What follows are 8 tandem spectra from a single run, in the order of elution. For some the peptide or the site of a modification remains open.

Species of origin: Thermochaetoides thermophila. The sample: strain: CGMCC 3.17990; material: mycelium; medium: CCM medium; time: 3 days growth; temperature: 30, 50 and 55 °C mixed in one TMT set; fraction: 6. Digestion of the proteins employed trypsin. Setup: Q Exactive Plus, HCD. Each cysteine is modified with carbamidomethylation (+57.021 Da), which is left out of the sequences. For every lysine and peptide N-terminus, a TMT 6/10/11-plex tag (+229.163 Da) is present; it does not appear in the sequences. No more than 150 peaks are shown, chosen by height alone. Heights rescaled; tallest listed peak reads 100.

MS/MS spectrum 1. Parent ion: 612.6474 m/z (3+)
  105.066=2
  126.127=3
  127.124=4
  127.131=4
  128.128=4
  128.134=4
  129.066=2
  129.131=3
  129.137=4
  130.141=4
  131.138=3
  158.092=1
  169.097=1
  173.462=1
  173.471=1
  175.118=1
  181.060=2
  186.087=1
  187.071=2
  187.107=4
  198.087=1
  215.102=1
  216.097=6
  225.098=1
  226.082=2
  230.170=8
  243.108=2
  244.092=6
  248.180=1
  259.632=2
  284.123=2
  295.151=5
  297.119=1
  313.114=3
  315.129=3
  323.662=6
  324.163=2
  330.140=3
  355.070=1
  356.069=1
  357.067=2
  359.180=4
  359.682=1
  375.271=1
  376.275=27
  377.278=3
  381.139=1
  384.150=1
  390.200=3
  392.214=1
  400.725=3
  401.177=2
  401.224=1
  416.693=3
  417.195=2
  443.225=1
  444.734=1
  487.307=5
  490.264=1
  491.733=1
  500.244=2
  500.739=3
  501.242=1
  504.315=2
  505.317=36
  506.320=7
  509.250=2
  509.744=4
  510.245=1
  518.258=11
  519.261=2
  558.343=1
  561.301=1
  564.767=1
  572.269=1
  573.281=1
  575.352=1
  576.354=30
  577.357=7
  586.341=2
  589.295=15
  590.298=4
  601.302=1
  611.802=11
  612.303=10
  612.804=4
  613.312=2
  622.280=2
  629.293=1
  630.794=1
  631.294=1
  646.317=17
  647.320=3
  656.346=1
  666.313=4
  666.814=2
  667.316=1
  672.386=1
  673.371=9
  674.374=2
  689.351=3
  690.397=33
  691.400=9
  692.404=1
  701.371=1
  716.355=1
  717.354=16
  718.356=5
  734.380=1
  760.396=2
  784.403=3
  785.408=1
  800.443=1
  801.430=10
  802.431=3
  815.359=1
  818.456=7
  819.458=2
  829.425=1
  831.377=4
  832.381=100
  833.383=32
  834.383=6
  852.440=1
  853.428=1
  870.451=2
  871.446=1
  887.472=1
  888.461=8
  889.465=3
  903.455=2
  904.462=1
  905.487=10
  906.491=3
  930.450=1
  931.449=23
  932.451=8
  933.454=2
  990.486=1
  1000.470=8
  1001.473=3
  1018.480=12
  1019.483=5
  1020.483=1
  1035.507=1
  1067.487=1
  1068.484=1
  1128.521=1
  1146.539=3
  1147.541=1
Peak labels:
- 832.38: b6
- 505.32: y2
- 690.40: y4
- 833.38: b6 13C
- 576.35: y3
- 376.28: y1
- 931.45: b7
- 646.32: b4
- 717.35: b5
- 589.30: b3
- 1018.48: b8
- 518.26: b2
- 905.49: y6
- 801.43: y5-NH3
- 673.37: y4-NH3
- 691.40: y4 13C
- 932.45: b7 13C
- 230.17: tag ion
- 888.46: y6-NH3
- 1000.47: b8-H2O
- 818.46: y5
- 506.32: y2 13C
- 577.36: y3 13C
- 216.10: internal SQ
- 834.38: b6 13C2
- 244.09: internal GAD
- 487.31: y2-H2O
- 718.36: b5 13C
- 1019.48: b8 13C
- 187.11: internal VS
- 129.14: tag reporter
- 127.12: tag reporter
- 128.13: tag reporter
- 590.30: b3 13C
- 127.13: tag reporter
- 128.13: tag reporter
- 130.14: tag reporter
- 906.49: y6 13C
- 647.32: b4 13C
- 131.14: tag reporter
- 129.13: tag reporter
- 126.13: tag reporter
- 377.28: y1 13C
- 390.20: b1
- 400.73: y5-H2O 2+
- 330.14: internal SQN
- 1001.47: b8-H2O 13C
- 802.43: y5-NH3 13C
- 1146.54: b9
- 315.13: internal NAE
- 889.47: y6-NH3 13C
- 819.46: y5 13C
- 903.46: a7
- 519.26: b2 13C
- 243.11: internal QN
- 129.07: internal AG
- 674.37: y4-NH3 13C
- 933.45: b7 13C2
- 187.07: internal AD
- 401.18: internal SQNA
- 500.24: b2-H2O
- 158.09: internal NA-CO
- 558.34: y3-H2O
- 561.30: a3
- 186.09: internal NA
- 990.49: a8
- 904.46: a7 13C
- 629.29: b4-NH3
- 169.10: internal VS-H2O
- 887.47: y6-H2O
- 1128.52: b9-H2O
- 198.09: internal SQ-H2O
- 1147.54: b9 13C
- 672.39: y4-H2O
- 297.12: internal NAE-H2O
- 800.44: y5-H2O
- 401.22: y5-H2O 2+ 13C
- 692.40: y4 13C2
- 1020.48: b8 13C2
- 572.27: b3-NH3
- 490.26: a2
- 444.73: y6-NH3 2+
- 215.10: internal DV
- 815.36: b6-NH3
Match: CQAGADVSQNAEK 0.99
Bond coverage: 12 of 12 | Stretches of unproven order: none

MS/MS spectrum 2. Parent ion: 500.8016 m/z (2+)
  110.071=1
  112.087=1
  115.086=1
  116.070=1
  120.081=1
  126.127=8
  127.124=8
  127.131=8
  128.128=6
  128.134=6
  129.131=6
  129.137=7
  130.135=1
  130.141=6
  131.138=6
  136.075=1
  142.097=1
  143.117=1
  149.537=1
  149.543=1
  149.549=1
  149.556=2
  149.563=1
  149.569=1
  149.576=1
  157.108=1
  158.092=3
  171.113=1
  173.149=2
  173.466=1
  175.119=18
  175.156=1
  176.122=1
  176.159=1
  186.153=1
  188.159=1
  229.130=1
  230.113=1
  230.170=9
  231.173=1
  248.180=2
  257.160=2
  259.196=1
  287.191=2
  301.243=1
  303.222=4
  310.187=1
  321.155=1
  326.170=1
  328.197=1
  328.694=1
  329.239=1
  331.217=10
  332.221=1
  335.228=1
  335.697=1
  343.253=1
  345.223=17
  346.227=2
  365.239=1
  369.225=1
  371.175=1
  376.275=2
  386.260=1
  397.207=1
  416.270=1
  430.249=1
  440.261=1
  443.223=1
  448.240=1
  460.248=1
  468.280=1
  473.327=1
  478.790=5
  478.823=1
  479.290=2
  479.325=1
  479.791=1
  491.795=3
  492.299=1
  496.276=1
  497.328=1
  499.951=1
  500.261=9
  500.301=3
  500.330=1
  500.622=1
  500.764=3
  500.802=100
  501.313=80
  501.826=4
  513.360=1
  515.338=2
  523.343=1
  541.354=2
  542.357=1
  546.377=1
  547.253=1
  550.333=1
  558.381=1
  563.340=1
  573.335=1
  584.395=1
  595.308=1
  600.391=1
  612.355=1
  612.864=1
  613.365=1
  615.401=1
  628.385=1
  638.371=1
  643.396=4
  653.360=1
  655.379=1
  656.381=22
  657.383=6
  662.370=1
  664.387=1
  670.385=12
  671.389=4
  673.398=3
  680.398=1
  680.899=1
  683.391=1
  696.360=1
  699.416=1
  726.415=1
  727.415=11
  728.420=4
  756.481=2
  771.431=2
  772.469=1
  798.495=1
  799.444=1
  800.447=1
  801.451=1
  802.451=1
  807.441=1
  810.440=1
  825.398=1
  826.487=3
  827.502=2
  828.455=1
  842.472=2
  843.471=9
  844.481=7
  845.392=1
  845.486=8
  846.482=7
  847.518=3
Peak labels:
- 500.80: prec 2+
- 656.38: b4
- 175.12: y1
- 345.22: y3
- 670.39: y6
- 727.42: b5
- 331.22: b1
- 230.17: tag ion
- 127.13: tag reporter
- 126.13: tag reporter
- 127.12: tag reporter
- 129.14: tag reporter
- 128.13: tag reporter
- 128.13: tag reporter
- 130.14: tag reporter
- 657.38: b4 13C
- 129.13: tag reporter
- 131.14: tag reporter
- 671.39: y6 13C
- 303.22: a1
- 728.42: b5 13C
- 826.49: b6
- 158.09: y1-NH3
- 491.80: prec-H2O 2+
- 541.35: b3
- 346.23: y3 13C
- 257.16: y2-NH3
- 326.17: internal PLD
- 628.39: a4
- 492.30: prec-H2O 2+ 13C
- 397.21: internal PLDA
- 653.36: y6-NH3
- 798.50: a6
- 112.09: Imm-R-NH3
- 332.22: b1 13C
- 513.36: a3
- 171.11: internal AV
- 328.20: y3-NH3
- 460.25: y4
- 443.22: y4-NH3
- 176.12: y1 13C
- 130.14: tag reporter
- 496.28: internal PLDAV
- 542.36: b3 13C
- 638.37: b4-H2O
- 573.34: y5
- 157.11: y1-H2O
- 335.70: y6 2+
- 143.12: internal AV-CO
- 523.34: b3-H2O
- 231.17: tag ion 13C
Match: TPLDAVR 0.90
Bond coverage: 6 of 6 | Stretches of unproven order: none

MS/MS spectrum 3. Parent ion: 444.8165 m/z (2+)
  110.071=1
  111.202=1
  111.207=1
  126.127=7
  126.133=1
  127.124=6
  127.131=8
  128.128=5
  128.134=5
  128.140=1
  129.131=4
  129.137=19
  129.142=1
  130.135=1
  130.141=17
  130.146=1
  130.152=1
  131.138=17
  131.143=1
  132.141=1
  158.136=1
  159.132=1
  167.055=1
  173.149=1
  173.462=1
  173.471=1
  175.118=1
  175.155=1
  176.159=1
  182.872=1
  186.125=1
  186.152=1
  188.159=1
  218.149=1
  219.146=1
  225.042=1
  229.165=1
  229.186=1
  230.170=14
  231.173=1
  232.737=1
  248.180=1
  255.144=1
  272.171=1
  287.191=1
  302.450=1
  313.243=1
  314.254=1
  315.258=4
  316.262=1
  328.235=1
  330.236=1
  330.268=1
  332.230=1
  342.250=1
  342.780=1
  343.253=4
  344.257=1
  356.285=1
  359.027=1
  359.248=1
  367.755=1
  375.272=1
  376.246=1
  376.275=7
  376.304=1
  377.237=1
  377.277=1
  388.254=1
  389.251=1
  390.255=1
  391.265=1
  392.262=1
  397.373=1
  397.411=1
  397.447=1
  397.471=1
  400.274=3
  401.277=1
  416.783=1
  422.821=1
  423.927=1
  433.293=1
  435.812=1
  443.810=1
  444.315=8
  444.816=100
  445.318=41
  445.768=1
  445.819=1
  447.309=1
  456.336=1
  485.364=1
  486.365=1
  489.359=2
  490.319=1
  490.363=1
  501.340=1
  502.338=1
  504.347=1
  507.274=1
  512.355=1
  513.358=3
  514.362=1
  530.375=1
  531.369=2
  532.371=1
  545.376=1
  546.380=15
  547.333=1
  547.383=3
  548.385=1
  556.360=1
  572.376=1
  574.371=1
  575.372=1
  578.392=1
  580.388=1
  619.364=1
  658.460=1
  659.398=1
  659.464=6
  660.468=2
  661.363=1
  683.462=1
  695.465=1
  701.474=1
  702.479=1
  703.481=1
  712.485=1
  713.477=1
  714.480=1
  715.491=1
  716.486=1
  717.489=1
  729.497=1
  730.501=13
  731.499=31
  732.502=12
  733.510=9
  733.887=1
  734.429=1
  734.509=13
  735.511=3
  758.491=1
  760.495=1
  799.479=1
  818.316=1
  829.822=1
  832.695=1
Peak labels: no assignments
Match: unknown

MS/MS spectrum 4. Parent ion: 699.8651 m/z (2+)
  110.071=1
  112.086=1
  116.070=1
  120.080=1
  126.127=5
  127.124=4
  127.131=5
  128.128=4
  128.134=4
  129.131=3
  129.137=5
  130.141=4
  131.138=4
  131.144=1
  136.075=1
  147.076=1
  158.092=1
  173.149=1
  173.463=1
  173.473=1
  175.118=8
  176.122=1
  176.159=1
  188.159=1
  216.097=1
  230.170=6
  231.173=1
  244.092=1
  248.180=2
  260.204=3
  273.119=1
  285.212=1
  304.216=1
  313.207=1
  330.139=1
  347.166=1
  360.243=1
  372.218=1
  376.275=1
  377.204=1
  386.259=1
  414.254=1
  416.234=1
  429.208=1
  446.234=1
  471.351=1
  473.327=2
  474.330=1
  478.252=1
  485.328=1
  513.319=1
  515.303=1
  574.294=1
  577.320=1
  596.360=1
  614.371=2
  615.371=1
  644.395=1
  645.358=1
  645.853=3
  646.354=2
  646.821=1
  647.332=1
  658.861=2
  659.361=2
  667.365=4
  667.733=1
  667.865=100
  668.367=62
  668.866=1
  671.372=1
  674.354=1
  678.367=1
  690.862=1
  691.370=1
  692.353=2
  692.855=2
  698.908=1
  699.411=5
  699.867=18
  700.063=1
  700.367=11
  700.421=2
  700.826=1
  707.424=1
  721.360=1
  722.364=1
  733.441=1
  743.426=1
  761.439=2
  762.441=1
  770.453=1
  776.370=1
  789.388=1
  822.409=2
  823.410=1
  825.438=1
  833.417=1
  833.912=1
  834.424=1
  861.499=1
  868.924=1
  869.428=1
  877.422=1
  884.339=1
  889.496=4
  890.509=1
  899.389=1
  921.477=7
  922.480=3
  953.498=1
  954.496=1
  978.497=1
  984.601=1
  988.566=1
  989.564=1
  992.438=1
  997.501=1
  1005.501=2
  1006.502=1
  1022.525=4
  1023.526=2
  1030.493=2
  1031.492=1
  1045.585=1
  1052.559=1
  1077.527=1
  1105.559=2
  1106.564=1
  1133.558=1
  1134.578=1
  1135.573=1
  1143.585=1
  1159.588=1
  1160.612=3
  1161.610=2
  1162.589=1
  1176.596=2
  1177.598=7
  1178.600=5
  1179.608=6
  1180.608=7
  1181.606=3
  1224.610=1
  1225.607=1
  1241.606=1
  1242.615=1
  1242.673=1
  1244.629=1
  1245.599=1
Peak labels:
- 667.87: prec-CH4SO 2+
- 668.37: prec-CH4SO 2+ 13C
- 699.87: prec 2+
- 700.37: prec 2+ 13C
- 175.12: y1
- 921.48: y8
- 230.17: tag ion
- 129.14: tag reporter
- 127.13: tag reporter
- 126.13: tag reporter
- 127.12: tag reporter
- 128.13: tag reporter
- 130.14: tag reporter
- 131.14: tag reporter
- 1022.53: y9
- 889.50: b6-CH4SO
- 128.13: tag reporter
- 129.13: tag reporter
- 1160.61: b9-CH4SO
- 922.48: y8 13C
- 1023.53: y9 13C
- 822.41: y7
- 614.37: b4-CH4SO
- 1161.61: b9-CH4SO 13C
- 1005.50: y9-NH3
- 761.44: b5-CH4SO
- 988.57: b7-CH4SO
- 668.87: prec-CH4SO 2+ 13C2
- 513.32: b3-CH4SO
- 330.14: y3-NH3
- 721.36: y6
- 678.37: b4
- 953.50: b6
- 429.21: y4-NH3
- 158.09: y1-NH3
- 1006.50: y9-NH3 13C
- 120.08: Imm-F
- 377.20: b1
- 690.86: prec-H2O 2+
- 823.41: y7 13C
- 577.32: b3
- 825.44: b5
- 414.25: b2-CH4SO
- 446.23: y4
- 615.37: b4-CH4SO 13C
- 273.12: y2-NH3
- 989.56: b7-CH4SO 13C
- 112.09: Imm-R-NH3
- 1225.61: b9 13C
- 954.50: b6 13C
- 574.29: y5
- 1224.61: b9
- 1052.56: b7
- 347.17: y3
- 478.25: b2
- 722.36: y6 13C
- 1045.59: b8-CH4SO
- 691.37: prec-H2O 2+ 13C
- 762.44: b5-CH4SO 13C
- 176.12: y1 13C
- 231.17: tag ion 13C
- 131.14: tag reporter
Match: M(ox)TVTFQVGDR 0.99
Bond coverage: 8 of 9 | Stretches of unproven order: G8-D9

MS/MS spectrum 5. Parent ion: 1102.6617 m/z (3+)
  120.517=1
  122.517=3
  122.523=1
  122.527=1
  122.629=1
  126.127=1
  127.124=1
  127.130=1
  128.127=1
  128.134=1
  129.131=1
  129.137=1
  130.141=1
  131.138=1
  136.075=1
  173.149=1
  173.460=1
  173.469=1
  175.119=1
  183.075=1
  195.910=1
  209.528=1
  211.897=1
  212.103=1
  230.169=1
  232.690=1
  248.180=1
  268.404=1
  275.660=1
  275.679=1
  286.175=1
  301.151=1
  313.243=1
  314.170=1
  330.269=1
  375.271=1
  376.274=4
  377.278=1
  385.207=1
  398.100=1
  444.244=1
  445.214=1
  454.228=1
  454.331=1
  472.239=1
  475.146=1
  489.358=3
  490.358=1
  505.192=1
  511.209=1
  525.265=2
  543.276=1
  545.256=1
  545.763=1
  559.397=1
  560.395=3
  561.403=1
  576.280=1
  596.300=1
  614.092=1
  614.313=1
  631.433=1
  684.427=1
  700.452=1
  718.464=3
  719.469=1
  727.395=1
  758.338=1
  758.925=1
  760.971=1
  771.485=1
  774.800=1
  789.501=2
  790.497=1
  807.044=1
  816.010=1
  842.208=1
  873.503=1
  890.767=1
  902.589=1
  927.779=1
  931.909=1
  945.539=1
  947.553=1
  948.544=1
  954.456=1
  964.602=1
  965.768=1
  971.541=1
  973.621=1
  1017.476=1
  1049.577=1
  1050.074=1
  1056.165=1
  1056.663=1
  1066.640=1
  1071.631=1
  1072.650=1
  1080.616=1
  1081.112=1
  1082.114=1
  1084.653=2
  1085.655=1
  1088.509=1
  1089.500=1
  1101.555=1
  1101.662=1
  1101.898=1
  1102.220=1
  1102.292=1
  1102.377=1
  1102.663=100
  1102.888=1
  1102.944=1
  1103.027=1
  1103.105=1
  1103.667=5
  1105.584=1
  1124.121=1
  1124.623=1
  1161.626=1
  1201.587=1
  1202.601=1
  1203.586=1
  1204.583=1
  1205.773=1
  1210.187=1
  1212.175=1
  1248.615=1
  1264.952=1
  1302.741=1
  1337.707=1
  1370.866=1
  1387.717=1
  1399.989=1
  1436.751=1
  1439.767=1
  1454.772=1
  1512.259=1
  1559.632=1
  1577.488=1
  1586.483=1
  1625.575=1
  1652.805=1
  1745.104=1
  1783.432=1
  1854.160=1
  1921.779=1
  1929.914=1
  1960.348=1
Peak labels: no assignments
Match: no reliable match

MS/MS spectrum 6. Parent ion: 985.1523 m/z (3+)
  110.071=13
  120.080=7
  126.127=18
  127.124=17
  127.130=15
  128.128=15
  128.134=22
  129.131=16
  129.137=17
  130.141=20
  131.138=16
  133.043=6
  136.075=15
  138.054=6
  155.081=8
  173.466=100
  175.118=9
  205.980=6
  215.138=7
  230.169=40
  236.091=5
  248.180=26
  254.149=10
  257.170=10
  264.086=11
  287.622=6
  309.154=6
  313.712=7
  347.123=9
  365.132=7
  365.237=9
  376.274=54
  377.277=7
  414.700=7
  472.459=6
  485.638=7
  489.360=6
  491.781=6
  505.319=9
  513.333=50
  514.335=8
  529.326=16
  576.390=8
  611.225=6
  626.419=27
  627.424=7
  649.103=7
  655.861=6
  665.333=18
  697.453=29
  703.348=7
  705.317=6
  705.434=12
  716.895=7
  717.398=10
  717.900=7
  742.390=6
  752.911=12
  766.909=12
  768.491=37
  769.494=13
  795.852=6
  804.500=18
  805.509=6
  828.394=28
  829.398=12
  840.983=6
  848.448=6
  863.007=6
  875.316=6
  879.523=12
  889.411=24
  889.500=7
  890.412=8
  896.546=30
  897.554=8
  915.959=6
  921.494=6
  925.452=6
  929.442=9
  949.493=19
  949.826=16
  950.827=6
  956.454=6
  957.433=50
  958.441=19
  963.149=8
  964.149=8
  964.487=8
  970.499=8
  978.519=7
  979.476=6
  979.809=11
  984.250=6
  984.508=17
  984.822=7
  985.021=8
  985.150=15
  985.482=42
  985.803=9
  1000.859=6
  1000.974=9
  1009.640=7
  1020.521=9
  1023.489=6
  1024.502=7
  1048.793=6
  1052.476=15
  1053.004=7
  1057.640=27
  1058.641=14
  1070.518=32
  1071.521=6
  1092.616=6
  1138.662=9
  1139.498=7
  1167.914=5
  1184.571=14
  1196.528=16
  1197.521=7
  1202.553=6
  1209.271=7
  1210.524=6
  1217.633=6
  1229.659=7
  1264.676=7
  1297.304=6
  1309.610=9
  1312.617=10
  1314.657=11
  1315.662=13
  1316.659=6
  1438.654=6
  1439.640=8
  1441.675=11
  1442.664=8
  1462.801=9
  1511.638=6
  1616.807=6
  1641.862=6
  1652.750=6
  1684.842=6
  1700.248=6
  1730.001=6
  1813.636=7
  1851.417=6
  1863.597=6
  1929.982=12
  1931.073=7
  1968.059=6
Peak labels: no assignments
Match: no peptide assigned

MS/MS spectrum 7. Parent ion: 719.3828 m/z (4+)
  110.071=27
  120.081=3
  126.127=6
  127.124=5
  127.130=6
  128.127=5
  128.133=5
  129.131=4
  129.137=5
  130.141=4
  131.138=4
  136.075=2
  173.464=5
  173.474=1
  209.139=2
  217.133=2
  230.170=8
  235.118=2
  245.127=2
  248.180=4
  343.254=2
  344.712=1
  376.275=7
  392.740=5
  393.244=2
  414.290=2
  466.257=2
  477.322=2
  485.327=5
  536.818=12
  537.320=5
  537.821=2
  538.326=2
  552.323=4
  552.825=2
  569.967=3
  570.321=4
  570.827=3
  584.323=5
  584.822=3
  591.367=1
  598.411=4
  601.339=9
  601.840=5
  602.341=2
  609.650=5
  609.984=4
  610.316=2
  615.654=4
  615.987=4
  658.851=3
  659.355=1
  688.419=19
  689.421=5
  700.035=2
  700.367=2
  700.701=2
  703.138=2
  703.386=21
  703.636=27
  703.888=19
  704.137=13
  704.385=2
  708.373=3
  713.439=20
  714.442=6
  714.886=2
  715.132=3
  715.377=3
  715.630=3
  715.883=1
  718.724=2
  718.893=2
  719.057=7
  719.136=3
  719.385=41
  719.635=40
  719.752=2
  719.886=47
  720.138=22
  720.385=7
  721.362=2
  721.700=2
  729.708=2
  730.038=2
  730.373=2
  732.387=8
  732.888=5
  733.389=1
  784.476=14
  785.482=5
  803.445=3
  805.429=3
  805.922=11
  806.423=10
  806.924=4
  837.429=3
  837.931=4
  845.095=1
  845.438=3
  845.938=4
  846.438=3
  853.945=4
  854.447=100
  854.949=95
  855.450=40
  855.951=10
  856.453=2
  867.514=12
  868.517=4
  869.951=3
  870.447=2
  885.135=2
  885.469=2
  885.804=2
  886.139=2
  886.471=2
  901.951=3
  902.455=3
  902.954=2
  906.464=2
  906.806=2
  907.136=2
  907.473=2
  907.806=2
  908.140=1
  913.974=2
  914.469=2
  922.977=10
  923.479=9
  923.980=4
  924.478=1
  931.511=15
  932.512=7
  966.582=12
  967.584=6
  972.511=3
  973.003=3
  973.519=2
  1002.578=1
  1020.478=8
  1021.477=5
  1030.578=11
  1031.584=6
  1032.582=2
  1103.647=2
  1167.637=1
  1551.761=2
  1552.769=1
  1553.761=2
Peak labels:
- 854.45: y12 2+
- 854.95: y12 2+ 13C
- 719.89: prec 4+ 13C2
- 719.39: prec 4+
- 719.64: prec 4+ 13C
- 855.45: y12 2+ 13C2
- 110.07: Imm-H
- 703.64: prec-CH4SO 4+ 13C
- 720.14: prec 4+ 13C3
- 703.39: prec-CH4SO 4+
- 713.44: b5
- 688.42: y4
- 703.89: prec-CH4SO 4+ 13C2
- 931.51: b7
- 784.48: b6
- 704.14: prec-CH4SO 4+ 13C3
- 867.51: b7-CH4SO
- 536.82: y7 2+
- 966.58: b8-CH4SO
- 1030.58: b8
- 805.92: y11 2+
- 806.42: y11 2+ 13C
- 922.98: y13 2+
- 855.95: y12 2+ 13C3
- 923.48: y13 2+ 13C
- 601.34: y8 2+
- 230.17: tag ion
- 732.39: y10 2+
- 376.28: y1
- 932.51: b7 13C
- 1031.58: b8 13C
- 127.13: tag reporter
- 714.44: b5 13C
- 967.58: b8-CH4SO 13C
- 126.13: tag reporter
- 601.84: y8 2+ 13C
- 485.33: b3
- 689.42: y4 13C
- 127.12: tag reporter
- 128.13: tag reporter
- 128.13: tag reporter
- 537.32: y7 2+ 13C
- 584.32: b9 2+
- 732.89: y10 2+ 13C
- 785.48: b6 13C
- 129.14: tag reporter
- 130.14: tag reporter
- 129.13: tag reporter
- 598.41: b4
- 923.98: y13 2+ 13C2
- 845.94: y12-NH3 2+
- 615.65: y13 3+
- 868.52: b7-CH4SO 13C
- 131.14: tag reporter
- 806.92: y11 2+ 13C2
- 615.99: y13 3+ 13C
- 837.93: b13 2+ 13C
- 120.08: Imm-F
- 715.13: prec-NH3 4+
- 584.82: b9 2+ 13C
- 658.85: y9 2+
- 845.44: y12-H2O 2+
- 837.43: b13 2+
- 846.44: y12-NH3 2+ 13C
- 715.38: prec-NH3 4+ 13C
- 972.51: y14 2+
- 569.97: y12 3+
- 902.46: b14 2+ 13C
- 901.95: b14 2+
- 715.63: prec-NH3 4+ 13C2
- 803.45: y5
- 217.13: internal PF-CO
- 343.25: b1
- 914.47: y13-H2O 2+ 13C
- 477.32: y2
- 537.82: y7 2+ 13C2
- 721.70: y16 3+ 13C
- 235.12: internal HP
- 414.29: b2
- 245.13: internal PF
- 538.33: y7 2+ 13C3
- 729.71: b17 3+
- 1032.58: b8 13C2
- 913.97: y13-H2O 2+
- 602.34: y8 2+ 13C2
- 730.04: b17 3+ 13C
- 714.89: prec-H2O 4+
- 730.37: b17 3+ 13C2
- 721.36: y16 3+
- 902.95: b14 2+ 13C2
- 591.37: y3
- 344.71: y4 2+
- 659.36: y9 2+ 13C
- 715.88: prec-NH3 4+ 13C3
- 733.39: y10 2+ 13C2
- 1002.58: a8
- 1167.64: b9
- 924.48: y13 2+ 13C3
Match: LAAIDAM(ox)VHPFFDELRDPNTK 0.99
Bond coverage: 19 of 20 | Stretches of unproven order: L15-R16

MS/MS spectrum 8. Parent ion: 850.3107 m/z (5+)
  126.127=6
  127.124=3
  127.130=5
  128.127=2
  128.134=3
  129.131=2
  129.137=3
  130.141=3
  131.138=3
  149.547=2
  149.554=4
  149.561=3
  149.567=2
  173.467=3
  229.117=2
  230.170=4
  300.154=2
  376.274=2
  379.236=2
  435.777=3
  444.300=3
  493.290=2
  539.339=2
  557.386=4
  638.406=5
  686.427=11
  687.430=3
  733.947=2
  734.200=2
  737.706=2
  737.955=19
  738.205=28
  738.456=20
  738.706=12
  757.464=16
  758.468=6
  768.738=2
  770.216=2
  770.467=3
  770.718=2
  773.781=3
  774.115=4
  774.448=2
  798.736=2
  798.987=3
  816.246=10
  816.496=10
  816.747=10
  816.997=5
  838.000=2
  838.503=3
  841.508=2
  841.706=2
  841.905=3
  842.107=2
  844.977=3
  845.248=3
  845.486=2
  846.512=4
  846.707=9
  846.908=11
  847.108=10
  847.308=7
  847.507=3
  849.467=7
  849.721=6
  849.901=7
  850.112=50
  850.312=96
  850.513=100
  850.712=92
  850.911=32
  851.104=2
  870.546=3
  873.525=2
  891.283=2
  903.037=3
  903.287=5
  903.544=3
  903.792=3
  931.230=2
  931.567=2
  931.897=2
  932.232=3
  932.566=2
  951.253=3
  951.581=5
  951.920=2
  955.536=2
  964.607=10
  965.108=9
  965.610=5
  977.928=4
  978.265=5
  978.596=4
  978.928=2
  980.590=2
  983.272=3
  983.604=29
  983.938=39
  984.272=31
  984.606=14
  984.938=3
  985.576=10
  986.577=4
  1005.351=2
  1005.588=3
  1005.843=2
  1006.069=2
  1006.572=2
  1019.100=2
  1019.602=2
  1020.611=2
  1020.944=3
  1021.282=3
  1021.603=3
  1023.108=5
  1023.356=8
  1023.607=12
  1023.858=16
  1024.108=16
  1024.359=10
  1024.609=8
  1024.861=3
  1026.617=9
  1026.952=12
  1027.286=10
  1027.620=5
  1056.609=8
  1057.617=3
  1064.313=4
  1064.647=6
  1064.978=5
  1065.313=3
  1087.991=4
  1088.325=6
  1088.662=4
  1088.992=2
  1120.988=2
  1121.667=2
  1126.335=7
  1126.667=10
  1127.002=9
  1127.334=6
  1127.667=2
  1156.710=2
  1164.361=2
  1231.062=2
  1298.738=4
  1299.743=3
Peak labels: no assignments
Match: no peptide assigned
Several fragments fit a peptide of similar m/z: TLLEAIDAIEPPKRPTDKPLRLPLQDVYK (5+, m/z 850.11): y1 376.27, b2 444.30, y2 539.34, b3 557.39, y3 638.41, b4 686.43, b5 757.46, b6 870.55, b7 985.58, b8 1056.61, b10 1298.74